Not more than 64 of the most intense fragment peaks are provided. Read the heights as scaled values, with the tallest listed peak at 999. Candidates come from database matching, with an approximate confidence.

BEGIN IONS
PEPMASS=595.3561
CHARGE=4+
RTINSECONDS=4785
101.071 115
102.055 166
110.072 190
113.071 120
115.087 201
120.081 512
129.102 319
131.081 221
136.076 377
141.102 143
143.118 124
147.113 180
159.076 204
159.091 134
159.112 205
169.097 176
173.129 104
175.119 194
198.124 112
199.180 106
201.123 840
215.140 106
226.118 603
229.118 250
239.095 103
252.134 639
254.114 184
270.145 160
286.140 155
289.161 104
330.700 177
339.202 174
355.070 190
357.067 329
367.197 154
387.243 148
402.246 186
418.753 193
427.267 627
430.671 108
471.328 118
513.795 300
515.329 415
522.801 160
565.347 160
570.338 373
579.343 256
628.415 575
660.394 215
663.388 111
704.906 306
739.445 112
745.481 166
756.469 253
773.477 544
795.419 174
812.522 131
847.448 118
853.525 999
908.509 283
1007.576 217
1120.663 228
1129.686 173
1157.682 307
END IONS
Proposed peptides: {"VRPVAHIPSSIPATVPQILINR": 0.99}
Modified residues: none | Theoretical neutral mass: 2377.3958 Da | Neutral mass: 2377.395 Da | Order not shown by the fragments: V1-H6, P8-S10, P12-A13, T14-V15
Annotation:
- y1, 175.119
- y2, 289.161
- y3, 402.246
- y4, 515.329
- y5, 628.415
- y6, 756.469
- y7, 853.525
- y7++, 427.267
- b6, 660.394
- b6++, 330.700
- b7, 773.477
- b7++, 387.243
- b10++, 522.801
- b11, 1157.682
- b11++, 579.343
- b13++, 663.388
- y6-NH3, 739.445
- y7-NH3++, 418.753
- b2-NH3++, 120.081
- b10-H2O++, 513.795
- b11-H2O++, 570.338
- b14-H2O++, 704.906
- a7, 745.481
- a11, 1129.686
- PA-CO internal, 141.102
- PA internal, 169.097
- SI-CO internal, 173.129
- PQ-CO internal, 198.124
- SI internal, 201.123
- PQ internal, 226.118
- PAT-H2O internal, 252.134
- PAT internal, 270.145
- PQI internal, 339.202
- Imm-Q, 101.071
- Imm-H, 110.072

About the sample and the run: The sample was sourced from Drosophila melanogaster. The sample was digested using trypsin. Peptides were fragmented with HCD and the spectra were recorded on Q Exactive.